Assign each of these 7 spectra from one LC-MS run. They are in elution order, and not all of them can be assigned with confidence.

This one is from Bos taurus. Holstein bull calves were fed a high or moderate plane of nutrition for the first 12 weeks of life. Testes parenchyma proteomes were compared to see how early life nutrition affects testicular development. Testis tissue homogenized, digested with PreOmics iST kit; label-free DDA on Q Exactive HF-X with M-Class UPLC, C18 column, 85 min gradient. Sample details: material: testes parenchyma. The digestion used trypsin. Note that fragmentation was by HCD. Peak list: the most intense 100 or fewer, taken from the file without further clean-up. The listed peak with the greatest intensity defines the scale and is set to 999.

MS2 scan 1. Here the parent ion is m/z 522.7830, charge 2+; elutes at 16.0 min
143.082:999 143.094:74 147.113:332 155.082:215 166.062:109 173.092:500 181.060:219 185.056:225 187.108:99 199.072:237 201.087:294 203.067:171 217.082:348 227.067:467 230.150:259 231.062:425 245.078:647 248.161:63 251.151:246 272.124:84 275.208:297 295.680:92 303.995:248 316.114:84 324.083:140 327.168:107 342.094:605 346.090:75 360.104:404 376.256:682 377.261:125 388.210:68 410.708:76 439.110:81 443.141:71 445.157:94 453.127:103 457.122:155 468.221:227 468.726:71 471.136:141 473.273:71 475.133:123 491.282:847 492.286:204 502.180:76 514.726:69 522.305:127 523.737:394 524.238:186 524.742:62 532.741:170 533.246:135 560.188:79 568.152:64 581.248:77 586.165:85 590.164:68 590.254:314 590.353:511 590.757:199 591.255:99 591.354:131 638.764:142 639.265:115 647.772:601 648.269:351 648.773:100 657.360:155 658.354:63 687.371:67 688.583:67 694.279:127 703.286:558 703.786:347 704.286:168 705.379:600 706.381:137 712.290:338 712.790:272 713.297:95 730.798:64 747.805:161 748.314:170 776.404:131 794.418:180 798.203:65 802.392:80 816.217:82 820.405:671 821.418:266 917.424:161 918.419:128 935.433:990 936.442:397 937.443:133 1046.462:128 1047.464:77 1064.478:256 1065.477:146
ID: unassigned
Observed mass: 1043.551 Da

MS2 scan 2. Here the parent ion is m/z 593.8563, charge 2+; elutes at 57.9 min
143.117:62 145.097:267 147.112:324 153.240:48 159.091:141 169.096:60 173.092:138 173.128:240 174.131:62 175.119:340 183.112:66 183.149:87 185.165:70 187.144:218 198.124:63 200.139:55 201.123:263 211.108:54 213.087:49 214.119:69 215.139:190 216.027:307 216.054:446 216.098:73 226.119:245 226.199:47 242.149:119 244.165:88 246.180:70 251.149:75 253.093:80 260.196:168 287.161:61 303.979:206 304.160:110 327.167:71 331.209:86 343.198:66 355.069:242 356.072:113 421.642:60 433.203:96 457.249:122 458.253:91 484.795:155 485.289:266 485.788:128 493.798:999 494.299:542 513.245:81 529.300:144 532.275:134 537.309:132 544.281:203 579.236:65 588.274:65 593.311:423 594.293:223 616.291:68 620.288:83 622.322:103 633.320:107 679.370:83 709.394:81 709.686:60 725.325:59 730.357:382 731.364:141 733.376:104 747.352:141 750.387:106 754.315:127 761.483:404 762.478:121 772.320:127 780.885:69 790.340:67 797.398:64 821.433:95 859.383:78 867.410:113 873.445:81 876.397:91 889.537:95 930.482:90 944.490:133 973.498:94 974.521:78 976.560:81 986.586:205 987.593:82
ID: LSPQTVTTIVK, 85%
Taxon: Bos taurus
Observed mass: 1185.698 Da
Residues the ladder does not order: T5-I9
Peak identities: 493.798 y9(2+); 494.299 y9(2+) M+1; 761.483 y7; 147.112 y1; 485.289 y9-17(2+); 201.123 b2; 173.128 a2; 986.586 y9; 484.795 y9-18(2+); 537.309 y10(2+); 485.788 y9-17(2+) M+1; 889.537 y8; 987.593 y9 M+1; 709.394 b7-18; 327.167 internal-PQT; 246.180 y2; 183.112 b2-18; 174.131 a2 M+1

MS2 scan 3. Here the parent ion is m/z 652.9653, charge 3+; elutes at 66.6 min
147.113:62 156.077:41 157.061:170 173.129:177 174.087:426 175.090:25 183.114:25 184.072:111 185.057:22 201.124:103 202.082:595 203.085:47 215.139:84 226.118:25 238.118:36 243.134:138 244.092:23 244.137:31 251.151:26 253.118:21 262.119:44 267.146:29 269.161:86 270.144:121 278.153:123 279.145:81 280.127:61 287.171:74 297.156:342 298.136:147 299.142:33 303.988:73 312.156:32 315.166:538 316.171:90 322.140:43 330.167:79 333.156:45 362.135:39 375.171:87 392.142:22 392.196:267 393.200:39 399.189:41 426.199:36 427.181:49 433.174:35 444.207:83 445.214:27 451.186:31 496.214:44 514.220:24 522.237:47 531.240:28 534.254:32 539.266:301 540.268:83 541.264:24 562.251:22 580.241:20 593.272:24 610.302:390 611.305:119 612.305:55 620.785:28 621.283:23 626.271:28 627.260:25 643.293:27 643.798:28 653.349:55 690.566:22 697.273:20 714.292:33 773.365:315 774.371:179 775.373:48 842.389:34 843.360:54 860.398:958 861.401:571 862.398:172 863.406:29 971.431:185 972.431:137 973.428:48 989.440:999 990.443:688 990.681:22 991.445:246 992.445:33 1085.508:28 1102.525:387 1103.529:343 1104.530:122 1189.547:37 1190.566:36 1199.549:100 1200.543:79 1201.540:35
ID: unassigned
Observed mass: 1955.874 Da
Some peaks fit a peptide that may have been co-isolated: NSLESYAFNMK (2+, m/z 652.30): 147.113 y1; 202.082 b2; 278.153 y2; 315.166 b3; 392.196 y3; 444.207 b4; 531.240 b5; 539.266 y4; 610.302 y5; 773.365 y6; 860.398 y7; 989.440 y8; 1102.525 y9

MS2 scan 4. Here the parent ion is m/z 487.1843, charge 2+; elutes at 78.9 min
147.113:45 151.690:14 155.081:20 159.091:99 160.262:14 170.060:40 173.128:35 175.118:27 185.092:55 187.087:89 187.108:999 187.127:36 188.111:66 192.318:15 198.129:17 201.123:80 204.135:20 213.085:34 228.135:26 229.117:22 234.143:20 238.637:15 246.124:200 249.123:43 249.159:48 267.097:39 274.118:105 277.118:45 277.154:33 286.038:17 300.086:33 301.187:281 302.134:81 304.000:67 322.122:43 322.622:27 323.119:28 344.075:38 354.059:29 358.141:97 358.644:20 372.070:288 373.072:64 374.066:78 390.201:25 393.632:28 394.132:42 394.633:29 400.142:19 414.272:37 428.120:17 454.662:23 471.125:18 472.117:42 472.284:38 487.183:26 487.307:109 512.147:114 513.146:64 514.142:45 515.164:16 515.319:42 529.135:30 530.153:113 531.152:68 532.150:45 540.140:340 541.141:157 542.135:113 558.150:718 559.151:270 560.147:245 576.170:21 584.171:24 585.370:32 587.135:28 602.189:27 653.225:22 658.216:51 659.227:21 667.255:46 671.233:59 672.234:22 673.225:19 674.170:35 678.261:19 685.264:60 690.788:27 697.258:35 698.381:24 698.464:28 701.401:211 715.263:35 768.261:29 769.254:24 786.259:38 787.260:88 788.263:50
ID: not identified
Observed mass: 972.354 Da

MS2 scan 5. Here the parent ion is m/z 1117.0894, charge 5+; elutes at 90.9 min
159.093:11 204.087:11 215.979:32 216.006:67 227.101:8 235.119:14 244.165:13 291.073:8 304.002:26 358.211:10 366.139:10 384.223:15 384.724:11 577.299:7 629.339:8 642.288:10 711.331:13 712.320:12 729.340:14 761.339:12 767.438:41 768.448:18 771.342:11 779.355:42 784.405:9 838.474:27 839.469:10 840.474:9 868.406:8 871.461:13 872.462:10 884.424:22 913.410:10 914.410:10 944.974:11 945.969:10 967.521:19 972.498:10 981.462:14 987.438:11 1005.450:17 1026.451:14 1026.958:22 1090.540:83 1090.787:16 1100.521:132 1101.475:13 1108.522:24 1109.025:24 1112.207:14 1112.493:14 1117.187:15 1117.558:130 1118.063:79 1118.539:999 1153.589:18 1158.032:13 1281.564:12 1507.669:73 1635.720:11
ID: unidentified
Observed mass: 5580.411 Da

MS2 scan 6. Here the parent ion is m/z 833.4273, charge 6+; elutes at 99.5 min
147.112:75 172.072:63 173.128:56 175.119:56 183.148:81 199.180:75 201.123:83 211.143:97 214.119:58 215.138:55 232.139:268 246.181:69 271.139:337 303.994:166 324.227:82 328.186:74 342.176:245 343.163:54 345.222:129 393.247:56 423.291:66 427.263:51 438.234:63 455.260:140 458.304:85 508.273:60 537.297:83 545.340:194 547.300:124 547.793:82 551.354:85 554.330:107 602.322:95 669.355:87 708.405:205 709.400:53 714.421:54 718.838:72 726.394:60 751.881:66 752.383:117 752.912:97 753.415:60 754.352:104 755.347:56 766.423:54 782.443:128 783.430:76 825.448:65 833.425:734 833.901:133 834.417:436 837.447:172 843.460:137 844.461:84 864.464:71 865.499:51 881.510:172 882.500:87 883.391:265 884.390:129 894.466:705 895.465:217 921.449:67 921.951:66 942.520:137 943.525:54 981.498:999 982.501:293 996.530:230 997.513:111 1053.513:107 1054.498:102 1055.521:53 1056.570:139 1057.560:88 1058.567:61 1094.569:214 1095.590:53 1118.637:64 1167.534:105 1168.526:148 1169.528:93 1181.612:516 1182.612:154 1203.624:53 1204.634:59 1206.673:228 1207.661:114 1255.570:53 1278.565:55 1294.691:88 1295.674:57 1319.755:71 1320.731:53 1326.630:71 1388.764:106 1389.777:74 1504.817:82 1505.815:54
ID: no reliable match
Observed mass: 4994.520 Da

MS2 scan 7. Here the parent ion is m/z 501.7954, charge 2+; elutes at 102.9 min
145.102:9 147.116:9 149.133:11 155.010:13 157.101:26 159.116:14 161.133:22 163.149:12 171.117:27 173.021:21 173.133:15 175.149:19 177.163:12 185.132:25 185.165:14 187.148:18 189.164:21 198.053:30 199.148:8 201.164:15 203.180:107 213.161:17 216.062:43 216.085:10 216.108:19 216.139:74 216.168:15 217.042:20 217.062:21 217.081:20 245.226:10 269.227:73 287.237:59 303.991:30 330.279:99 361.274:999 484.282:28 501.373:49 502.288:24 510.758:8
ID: no confident match
Observed mass: 1001.576 Da